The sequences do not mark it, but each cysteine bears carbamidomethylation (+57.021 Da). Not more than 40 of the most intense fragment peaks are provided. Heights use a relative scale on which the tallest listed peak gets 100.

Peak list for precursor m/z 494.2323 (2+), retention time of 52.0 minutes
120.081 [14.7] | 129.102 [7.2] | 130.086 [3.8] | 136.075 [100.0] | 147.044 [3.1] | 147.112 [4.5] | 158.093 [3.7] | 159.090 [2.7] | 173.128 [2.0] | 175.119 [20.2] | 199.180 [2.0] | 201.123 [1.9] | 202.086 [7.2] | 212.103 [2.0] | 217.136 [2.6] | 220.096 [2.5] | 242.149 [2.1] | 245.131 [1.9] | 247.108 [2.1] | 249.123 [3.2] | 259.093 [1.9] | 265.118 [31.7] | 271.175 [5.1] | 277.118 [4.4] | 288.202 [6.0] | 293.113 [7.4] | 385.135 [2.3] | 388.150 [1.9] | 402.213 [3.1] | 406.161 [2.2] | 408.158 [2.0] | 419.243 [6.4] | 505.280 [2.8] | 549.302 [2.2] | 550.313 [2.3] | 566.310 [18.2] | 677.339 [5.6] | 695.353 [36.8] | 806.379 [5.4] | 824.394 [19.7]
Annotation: y1 at 175.119 | y2 at 288.202 | y3 at 419.243 | y4 at 566.310 | y5 at 695.353 | y6 at 824.394 | b2 at 293.113 | y1-NH3 at 158.093 | y2-NH3 at 271.175 | y3-NH3 at 402.213 | y5-H2O at 677.339 | y6-H2O at 806.379 | a2 at 265.118 | int. ML-CO at 217.136 | int. ML at 245.131 | int. EF-CO at 249.123 | int. EE at 259.093 | int. EF at 277.118 | int. EEF-H2O at 388.150 | int. EEF at 406.161 | int. EFM at 408.158 | imm. F at 120.081 | imm. Y at 136.075
Proposed peptide: YEEFMLR
Probability: 99%
Elemental formula: C45H66N10O13S
Calculated monoisotopic mass: 986.4532 Da
Cleavages seen: 6 of 6
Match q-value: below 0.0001
Measured neutral mass: 986.450 Da
Residues whose order the peaks leave open: none

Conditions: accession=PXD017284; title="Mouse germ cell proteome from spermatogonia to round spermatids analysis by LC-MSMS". This sample is of Mus musculus origin. Recorded for this sample: material: male germ cells; time: round spermatids; fraction: fraction 1. Digestion: trypsin. Precursors were fragmented using HCD; instrument: Q Exactive HF.